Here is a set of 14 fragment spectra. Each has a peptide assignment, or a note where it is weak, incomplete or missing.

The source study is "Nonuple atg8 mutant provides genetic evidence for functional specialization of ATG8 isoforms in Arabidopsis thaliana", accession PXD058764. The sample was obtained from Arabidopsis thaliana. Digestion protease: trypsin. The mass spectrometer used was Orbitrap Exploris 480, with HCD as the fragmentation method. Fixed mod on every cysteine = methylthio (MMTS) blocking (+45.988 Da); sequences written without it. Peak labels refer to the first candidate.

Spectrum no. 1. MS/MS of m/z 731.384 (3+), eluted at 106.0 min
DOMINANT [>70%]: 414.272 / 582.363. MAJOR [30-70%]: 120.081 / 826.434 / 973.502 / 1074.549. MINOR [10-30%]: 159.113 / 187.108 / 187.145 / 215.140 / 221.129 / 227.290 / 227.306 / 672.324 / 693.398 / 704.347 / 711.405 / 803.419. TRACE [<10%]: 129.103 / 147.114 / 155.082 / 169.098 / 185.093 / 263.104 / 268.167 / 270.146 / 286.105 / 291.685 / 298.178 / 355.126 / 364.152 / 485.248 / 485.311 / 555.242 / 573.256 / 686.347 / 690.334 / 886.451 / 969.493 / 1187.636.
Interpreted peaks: 147.11 is y1 +K; 159.11 is y3(2+) +GL; 414.27 is y4 +P; 485.31 is y5 +A; 582.36 is y6 +P; 291.69 is y6(2+); 711.41 is y7 +E; 826.43 is y8 +D; 973.50 is y9 +F; 1074.55 is y10 +T; 1187.64 is y11 +L; 187.11 is b2 +VS; 690.33 is b7; 803.42 is b8 +L; 129.10 is y1-H2O; 693.40 is y7-H2O; 169.10 is b2-H2O; 270.15 is b3-H2O; 672.32 is b7-H2O; 886.45 is b9-H2O; 155.08 is int PG; 187.15 is int LT-CO; 215.14 is int LT; 263.10 is int FD; 268.17 is int PGL; 364.15 is int TFD; 120.08 is imm F
Suggested sequence: VSTDSSLLTTLTFDEPAPGLK (0.99)

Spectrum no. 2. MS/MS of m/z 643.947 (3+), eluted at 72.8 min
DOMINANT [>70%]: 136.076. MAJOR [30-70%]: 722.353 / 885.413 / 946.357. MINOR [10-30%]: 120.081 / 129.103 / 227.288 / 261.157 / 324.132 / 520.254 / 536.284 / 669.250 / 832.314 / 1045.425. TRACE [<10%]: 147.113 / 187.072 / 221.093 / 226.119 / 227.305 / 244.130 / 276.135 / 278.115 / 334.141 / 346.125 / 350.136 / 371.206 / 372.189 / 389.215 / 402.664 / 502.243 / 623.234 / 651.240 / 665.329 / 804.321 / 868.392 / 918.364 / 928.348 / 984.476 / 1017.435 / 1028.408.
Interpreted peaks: 147.11 is y1 +K; 261.16 is y2 +N; 389.22 is y3 +Q; 536.28 is y4 +F; 665.33 is y5 +E; 722.35 is y6 +G; 885.41 is y7 +Y; 984.48 is y8 +V; 187.07 is b2 +EG; 324.13 is b3 +H; 520.25 is b5 +PV; 669.25 is b6 +C; 832.31 is b7 +Y; 946.36 is b8 +N; 1045.43 is b9 +V; 129.10 is y1-H2O; 244.13 is y2-NH3; 371.21 is y3-H2O; 372.19 is y3-NH3; 868.39 is y7-NH3; 502.24 is b5-H2O; 651.24 is b6-H2O; 928.35 is b8-H2O; 1028.41 is b9-NH3; 804.32 is a7; 918.36 is a8; 1017.44 is a9; 221.09 is int YG; 276.14 is int FQ; 278.12 is int YN; 334.14 is int GEF; 346.13 is int PVC; 350.14 is int YGE; 623.23 is int PVCYN; 120.08 is imm F; 136.08 is imm Y
Suggested sequence: EGHPVCYNVYGEFQNK (0.99)

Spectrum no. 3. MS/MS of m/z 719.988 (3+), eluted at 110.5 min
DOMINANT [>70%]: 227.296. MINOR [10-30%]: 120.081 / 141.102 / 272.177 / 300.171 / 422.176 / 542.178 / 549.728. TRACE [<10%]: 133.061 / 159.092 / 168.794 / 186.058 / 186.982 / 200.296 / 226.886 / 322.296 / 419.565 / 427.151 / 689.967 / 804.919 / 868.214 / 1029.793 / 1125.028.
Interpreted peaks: 427.15 is y3 +MCK; 542.18 is y4 +D; 549.73 is y9(2+); 300.17 is b2 +IW; 272.18 is a2; 120.08 is imm F; 159.09 is imm W
Suggested sequence: IWAFGPETTGPNM(+15.99)VVDMCK (0.60)

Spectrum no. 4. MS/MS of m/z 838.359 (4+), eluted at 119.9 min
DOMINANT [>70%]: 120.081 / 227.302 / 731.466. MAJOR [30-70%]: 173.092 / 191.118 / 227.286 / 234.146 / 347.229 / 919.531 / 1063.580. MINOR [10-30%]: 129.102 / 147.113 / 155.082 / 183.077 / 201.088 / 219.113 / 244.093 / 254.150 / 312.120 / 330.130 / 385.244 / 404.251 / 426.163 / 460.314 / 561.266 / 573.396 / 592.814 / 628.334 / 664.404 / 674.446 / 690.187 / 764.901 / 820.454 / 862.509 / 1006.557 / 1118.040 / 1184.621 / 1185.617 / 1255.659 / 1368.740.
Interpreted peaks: 147.11 is y1 +K; 234.15 is y2 +S; 347.23 is y3 +I; 460.31 is y4 +L; 573.40 is y5 +L; 674.45 is y6 +T; 731.47 is y7 +G; 862.51 is y8 +M; 919.53 is y9 +G; 1006.56 is y10 +S; 1063.58 is y11 +G; 201.09 is b2 +EA; 330.13 is b3 +E; 129.10 is y1-H2O; 1118.04 is y23-H2O(2+); 183.08 is b2-H2O; 312.12 is b3-H2O; 426.16 is b4-H2O; 690.19 is b6-H2O; 173.09 is a2; 244.09 is int EN; 385.24 is int GTLL; 120.08 is imm F
Suggested sequence: EAENCDCLQGFQVCHSLGGGTGSGMGTLLISK (0.90)

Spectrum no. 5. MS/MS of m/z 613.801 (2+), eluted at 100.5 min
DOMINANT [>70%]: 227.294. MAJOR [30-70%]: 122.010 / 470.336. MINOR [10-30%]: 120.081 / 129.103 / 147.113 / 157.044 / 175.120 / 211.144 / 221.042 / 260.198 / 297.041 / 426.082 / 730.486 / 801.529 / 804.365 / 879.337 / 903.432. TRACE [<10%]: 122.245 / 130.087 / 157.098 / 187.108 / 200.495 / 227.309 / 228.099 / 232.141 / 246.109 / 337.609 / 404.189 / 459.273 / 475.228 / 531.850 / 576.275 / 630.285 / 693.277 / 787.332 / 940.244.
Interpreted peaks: 147.11 is y1 +K; 260.20 is y2 +L; 470.34 is y4 +PL; 730.49 is y6 +FI; 801.53 is y7 +A; 297.04 is b2 +M(+15.99)C; 426.08 is b3 +E; 129.10 is y1-H2O; 130.09 is y1-NH3; 693.28 is b6-CH4SO; 120.08 is imm F
Suggested sequence: M(+15.99)CEAFIPLLK (0.99)

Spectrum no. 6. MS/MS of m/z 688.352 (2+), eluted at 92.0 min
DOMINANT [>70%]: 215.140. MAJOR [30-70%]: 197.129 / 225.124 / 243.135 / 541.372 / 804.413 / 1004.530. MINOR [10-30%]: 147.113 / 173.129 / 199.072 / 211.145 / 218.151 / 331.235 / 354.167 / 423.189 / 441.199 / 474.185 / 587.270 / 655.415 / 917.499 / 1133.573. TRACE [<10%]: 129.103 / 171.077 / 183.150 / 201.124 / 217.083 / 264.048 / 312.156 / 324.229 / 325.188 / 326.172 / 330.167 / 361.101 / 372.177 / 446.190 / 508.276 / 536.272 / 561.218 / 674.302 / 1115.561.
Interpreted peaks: 147.11 is y1 +K; 218.15 is y2 +A; 331.24 is y3 +I; 541.37 is y5 +PI; 655.42 is y6 +N; 804.41 is y7 +C; 917.50 is y8 +I; 1004.53 is y9 +S; 1133.57 is y10 +E; 243.14 is b2 +EL; 372.18 is b3 +E; 129.10 is y1-H2O; 201.12 is y2-NH3; 1115.56 is y10-H2O; 225.12 is b2-H2O; 354.17 is b3-H2O; 441.20 is b4-H2O; 215.14 is a2; 183.15 is int PI-CO; 199.07 is int ES-H2O; 211.15 is int PI; 217.08 is int ES; 264.05 is int CN; 312.16 is int LES-H2O; 324.23 is int PII; 325.19 is int NPI; 330.17 is int LES; 361.10 is int CNP; 474.19 is int ICNP
Suggested sequence: ELESICNPIIAK (0.99)

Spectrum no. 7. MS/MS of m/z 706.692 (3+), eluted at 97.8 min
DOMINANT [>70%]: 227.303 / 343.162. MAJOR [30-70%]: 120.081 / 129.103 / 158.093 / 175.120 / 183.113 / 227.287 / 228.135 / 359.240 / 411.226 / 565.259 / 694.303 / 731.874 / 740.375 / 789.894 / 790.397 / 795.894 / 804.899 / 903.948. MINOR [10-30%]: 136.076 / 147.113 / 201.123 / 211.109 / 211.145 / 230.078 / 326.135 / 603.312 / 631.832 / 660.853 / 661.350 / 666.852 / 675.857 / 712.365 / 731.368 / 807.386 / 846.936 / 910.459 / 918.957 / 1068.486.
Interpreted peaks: 175.12 is y1 +R; 565.26 is y5; 694.30 is y6 +E; 807.39 is y7 +I; 1068.49 is y10 +SSS; 158.09 is a2
Suggested sequence: NAPILLIDEASSSIESESSR (0.45); else NAPIILIDEASSSIESESSR (0.45)
These differ only by I and L, which have the same mass.

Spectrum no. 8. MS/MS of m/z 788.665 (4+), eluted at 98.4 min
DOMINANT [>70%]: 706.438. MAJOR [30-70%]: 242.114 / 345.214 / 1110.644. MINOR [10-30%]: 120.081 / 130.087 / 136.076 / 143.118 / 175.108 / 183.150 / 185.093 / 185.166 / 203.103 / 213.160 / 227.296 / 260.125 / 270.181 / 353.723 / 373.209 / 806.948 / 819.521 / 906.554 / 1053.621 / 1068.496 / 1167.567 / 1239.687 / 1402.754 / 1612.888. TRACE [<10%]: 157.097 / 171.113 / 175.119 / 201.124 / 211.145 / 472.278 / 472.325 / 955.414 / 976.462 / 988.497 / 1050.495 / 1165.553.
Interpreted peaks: 175.12 is y1 +R; 472.33 is y4 +AIL; 706.44 is y6 +PH; 353.72 is y6(2+); 819.52 is y7 +L; 906.55 is y8 +S; 1053.62 is y9 +F; 1110.64 is y10 +G; 1239.69 is y11 +E; 1402.75 is y12 +Y; 1612.89 is y14 +PI; 806.95 is y14(2+); 203.10 is b2 +TT; 260.13 is b3 +G; 373.21 is b4 +I; 472.28 is b5 +V; 185.09 is b2-H2O; 242.11 is b3-H2O; 175.11 is a2; 345.21 is a4; 143.12 is int GI-CO; 157.10 is int GV; 171.11 is int GI; 183.15 is int PI-CO; 185.17 is int IV-CO; 201.12 is int TV; 211.15 is int PI; 213.16 is int IV; 270.18 is int GIV; 120.08 is imm F; 136.08 is imm Y
Suggested sequence: TTGIVLDSGDGVSHTVPIYEGFSLPHAILR (0.85)

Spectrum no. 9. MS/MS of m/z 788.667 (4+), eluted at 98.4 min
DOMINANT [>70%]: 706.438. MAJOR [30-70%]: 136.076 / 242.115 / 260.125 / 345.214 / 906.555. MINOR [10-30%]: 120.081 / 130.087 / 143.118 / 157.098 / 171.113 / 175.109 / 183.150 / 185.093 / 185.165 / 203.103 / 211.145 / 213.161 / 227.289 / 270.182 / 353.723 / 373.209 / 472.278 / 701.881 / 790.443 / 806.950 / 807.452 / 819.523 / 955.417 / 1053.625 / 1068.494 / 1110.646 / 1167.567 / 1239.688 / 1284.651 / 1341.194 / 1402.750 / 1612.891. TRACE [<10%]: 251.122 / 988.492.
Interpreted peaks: 706.44 is y6; 353.72 is y6(2+); 819.52 is y7 +L; 906.56 is y8 +S; 1053.63 is y9 +F; 1110.65 is y10 +G; 1239.69 is y11 +E; 1402.75 is y12 +Y; 701.88 is y12(2+); 1612.89 is y14 +PI; 806.95 is y14(2+); 203.10 is b2 +TT; 260.13 is b3 +G; 373.21 is b4 +I; 472.28 is b5 +V; 185.09 is b2-H2O; 242.12 is b3-H2O; 175.11 is a2; 345.21 is a4; 143.12 is int GI-CO; 157.10 is int GV; 171.11 is int GI; 183.15 is int PI-CO; 185.17 is int IV-CO; 211.15 is int PI; 213.16 is int IV; 270.18 is int GIV; 120.08 is imm F; 136.08 is imm Y; 807.45 is y14(2+)+i
Suggested sequence: TTGIVLDSGDGVSHTVPIYEGFSLPHAILR (0.85)

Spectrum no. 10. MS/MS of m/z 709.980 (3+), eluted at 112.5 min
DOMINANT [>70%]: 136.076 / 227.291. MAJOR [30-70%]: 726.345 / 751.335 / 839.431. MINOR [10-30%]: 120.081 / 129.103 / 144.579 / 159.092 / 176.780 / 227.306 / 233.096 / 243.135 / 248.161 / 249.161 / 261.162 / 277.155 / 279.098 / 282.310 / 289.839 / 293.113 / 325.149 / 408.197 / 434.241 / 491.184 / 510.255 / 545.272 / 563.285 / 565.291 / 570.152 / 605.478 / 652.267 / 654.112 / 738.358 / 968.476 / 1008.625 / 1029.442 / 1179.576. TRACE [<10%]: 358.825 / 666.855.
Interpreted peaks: 248.16 is y2 +TK; 434.24 is y3 +W; 563.29 is y4 +E; 726.35 is y5 +Y; 839.43 is y6 +L; 968.48 is y7 +E; 261.16 is b2 +FI; 408.20 is b3 +M(+15.99); 652.27 is b5 +DE; 751.34 is b6 +V; 129.10 is y1-H2O; 545.27 is y4-H2O; 243.14 is int EL; 249.16 is int LY-CO; 277.16 is int LY; 279.10 is int YD; 293.11 is int YE; 491.18 is int M(+15.99)DEV; 120.08 is imm F; 136.08 is imm Y; 159.09 is imm W
Suggested sequence: FIM(+15.99)DEVYDMELYEWTK (0.99)

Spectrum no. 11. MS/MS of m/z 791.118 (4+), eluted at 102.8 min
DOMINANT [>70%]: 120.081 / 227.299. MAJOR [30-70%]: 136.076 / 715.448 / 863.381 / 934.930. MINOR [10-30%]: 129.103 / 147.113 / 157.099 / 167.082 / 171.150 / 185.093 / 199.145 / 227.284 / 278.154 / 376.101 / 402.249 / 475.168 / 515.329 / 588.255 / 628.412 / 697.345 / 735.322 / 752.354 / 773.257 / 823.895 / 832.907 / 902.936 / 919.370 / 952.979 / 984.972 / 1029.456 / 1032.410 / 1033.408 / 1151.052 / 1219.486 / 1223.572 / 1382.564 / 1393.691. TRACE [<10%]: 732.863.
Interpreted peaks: 147.11 is y1 +K; 278.15 is y2 +M; 1223.57 is y10; 1393.69 is y12 +GI; 697.35 is y12(2+); 732.86 is y13(2+) +A; 832.91 is y15(2+) +EA; 934.93 is y17(2+) +GM(+15.99); 376.10 is b3 +CPE; 475.17 is b4 +V; 588.26 is b5 +L; 735.32 is b6 +F; 863.38 is b7 +Q; 129.10 is y1-H2O; 823.90 is y15-H2O(2+); 902.94 is y17-CH4SO(2+); 1029.46 is b9-H2O; 157.10 is int VG; 167.08 is int PS-H2O; 185.09 is int PS; 120.08 is imm F; 136.08 is imm Y
Suggested sequence: CPEVLFQPSFVGM(+15.99)EAAGIHETTYNSIMK (0.90)

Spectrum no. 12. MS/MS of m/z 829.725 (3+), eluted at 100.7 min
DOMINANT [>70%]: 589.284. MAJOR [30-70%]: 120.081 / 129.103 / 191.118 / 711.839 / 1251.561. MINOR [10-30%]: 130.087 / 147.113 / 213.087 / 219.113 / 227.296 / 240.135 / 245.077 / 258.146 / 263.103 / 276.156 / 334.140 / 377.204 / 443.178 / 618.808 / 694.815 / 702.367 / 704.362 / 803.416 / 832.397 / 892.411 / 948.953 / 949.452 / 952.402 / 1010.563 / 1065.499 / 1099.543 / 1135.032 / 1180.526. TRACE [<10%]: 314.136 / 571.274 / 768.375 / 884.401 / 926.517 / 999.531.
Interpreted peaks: 147.11 is y1 +K; 276.16 is y2 +E; 377.20 is y3 +T; 589.28 is y5 +PD; 702.37 is y6 +L; 803.42 is y7 +T; 1065.50 is y9 +IC; 1180.53 is y10 +D; 1251.56 is y11 +A; 694.82 is y12(2+) +H; 892.41 is y15(2+) +FTF; 948.95 is y16(2+) +L; 1135.03 is y19(2+) +DEK; 219.11 is b2 +AF; 334.14 is b3 +D; 704.36 is b6 +EKL; 1099.54 is b9 +FTF; 618.81 is b10(2+) +H; 711.84 is b12(2+) +AD; 768.38 is b13(2+) +I; 129.10 is y1-H2O; 130.09 is y1-NH3; 258.15 is y2-H2O; 571.27 is y5-H2O; 884.40 is b15-H2O(2+); 191.12 is a2; 213.09 is int PD; 245.08 is int DE; 263.10 is int FD; 314.14 is int PDT; 443.18 is int PDTE; 120.08 is imm F; 949.45 is y16(2+)+i
Suggested sequence: AFDEKLFTFHADICTLPDTEK (0.99)

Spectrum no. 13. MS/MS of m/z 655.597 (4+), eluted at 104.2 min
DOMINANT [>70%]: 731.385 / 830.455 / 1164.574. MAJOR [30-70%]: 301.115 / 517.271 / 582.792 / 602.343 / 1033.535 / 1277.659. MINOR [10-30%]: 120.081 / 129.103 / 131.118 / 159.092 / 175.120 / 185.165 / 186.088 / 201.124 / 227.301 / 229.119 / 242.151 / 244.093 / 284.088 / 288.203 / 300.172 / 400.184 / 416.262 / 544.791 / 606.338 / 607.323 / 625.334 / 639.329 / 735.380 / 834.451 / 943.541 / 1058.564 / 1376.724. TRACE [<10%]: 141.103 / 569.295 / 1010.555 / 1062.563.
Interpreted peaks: 175.12 is y1 +R; 288.20 is y2 +I; 416.26 is y3 +Q; 602.34 is y4 +W; 731.39 is y5 +E; 830.46 is y6 +V; 943.54 is y7 +L; 1058.56 is y8 +D; 242.15 is b2 +LQ; 607.32 is b5 +VEH; 1033.54 is b9; 517.27 is b9(2+); 1164.57 is b10 +M; 582.79 is b10(2+); 1277.66 is b11 +I; 639.33 is b11(2+); 1376.72 is b12 +V; 186.09 is int GQ; 201.12 is int VT; 229.12 is int VE; 244.09 is int QD; 301.12 is int GQD; 400.18 is int VGQD; 159.09 is imm W
Suggested sequence: LQVEHPVTEMIVGQDLVEWQIR (0.99)

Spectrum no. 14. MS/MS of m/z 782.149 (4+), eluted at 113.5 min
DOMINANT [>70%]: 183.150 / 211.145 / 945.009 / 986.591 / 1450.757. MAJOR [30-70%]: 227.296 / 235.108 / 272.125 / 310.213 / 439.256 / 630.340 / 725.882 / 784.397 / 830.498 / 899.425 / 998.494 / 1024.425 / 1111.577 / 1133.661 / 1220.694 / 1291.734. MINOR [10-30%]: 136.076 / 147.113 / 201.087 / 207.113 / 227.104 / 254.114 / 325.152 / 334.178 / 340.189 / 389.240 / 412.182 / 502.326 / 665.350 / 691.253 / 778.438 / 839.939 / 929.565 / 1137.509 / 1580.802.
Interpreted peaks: 147.11 is y1 +K; 784.40 is y7; 899.43 is y8 +D; 998.49 is y9 +V; 1111.58 is y10 +L; 1450.76 is y13 +PEI; 725.88 is y13(2+); 839.94 is y15(2+) +VE; 945.01 is y17(2+) +PI; 630.34 is y17(3+); 235.11 is b2 +YA; 334.18 is b3 +V; 1024.43 is b9; 1137.51 is b10 +L; 207.11 is a2; 183.15 is int PI-CO; 211.15 is int PI; 227.10 is int EP; 272.13 is int VDG; 310.21 is int LVP; 340.19 is int PEI; 439.26 is int PIVE; 665.35 is int PIVEPE; 136.08 is imm Y
Suggested sequence: YAVICQENGLVPIVEPEILVDGSHDIQK isolated at M+1 (0.90)